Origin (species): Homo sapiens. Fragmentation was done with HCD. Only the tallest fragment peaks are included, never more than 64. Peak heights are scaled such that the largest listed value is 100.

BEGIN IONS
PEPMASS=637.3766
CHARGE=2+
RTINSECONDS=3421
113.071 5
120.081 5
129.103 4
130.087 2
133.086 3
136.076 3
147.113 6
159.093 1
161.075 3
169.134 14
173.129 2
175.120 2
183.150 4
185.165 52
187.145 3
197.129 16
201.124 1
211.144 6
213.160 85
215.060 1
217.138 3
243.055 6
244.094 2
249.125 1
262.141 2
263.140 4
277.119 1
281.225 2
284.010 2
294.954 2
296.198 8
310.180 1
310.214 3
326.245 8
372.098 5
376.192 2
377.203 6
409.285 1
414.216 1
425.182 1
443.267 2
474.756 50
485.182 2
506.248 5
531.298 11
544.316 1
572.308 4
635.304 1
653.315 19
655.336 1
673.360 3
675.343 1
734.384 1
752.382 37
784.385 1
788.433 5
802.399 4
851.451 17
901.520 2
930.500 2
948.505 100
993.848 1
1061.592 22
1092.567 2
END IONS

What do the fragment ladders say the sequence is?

Precursor record: m/z 637.3766 | charge 2+ | neutral mass 1272.739 Da.

Take water plus a proton (19.018) as the start and read the y series from the C-terminus:
y1 147.113: +128.095 = K
y3 377.203: +230.090 = a gap that fits E + T, or M + V (order open)
y4 506.248: +129.045 = E
y5 653.315: +147.067 = F
y6 752.382: +99.067 = V
y7 851.451: +99.069 = V
y8 948.505: +97.054 = P
y9 1061.592: +113.087 = L/I
Difference between MH+ and the last y ion: 212.15 = a gap that fits L/I + V (order open)

b ladder, read from the N-terminal end, beginning with a proton (1.007):
b2 213.160: +212.153 = a gap that fits L/I + V (order open)
b3 326.245: +113.085 = L/I

From these steps alone: [gap 212.153]LPVVFE[gap 230.090]K. L stands for leucine or isoleucine, which have the same mass.

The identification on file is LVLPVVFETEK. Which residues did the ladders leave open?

The gap of 212.153 is LV, calculated 212.152.
The gap of 230.090 is TE, calculated 230.090.
Its calculated mass is 1272.733 Da, and the precursor gives 1272.739.

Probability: 99%
Marked peaks: {"y8": 948.505, "b2": 213.160, "a2": 185.165, "y8^2+": 474.756, "y6": 752.382, "y9": 1061.592, "y5": 653.315, "y7": 851.451, "int PV": 197.129, "int PV-CO": 169.134, "y9^2+": 531.298, "b3": 326.245, "int PVV": 296.198, "y3": 377.203, "y1": 147.113, "int LP": 211.144, "Imm-F": 120.081, "y4": 506.248, "int PVVFE": 572.308, "y1-H2O": 129.103, "int LP-CO": 183.150, "int VLP": 310.214, "int PVVFET": 673.360, "int PVVF": 443.267, "y1-NH3": 130.087, "y8-H2O": 930.500, "int VLPV": 409.285, "int FE": 277.119, "y5-H2O": 635.304, "int FE-CO": 249.125}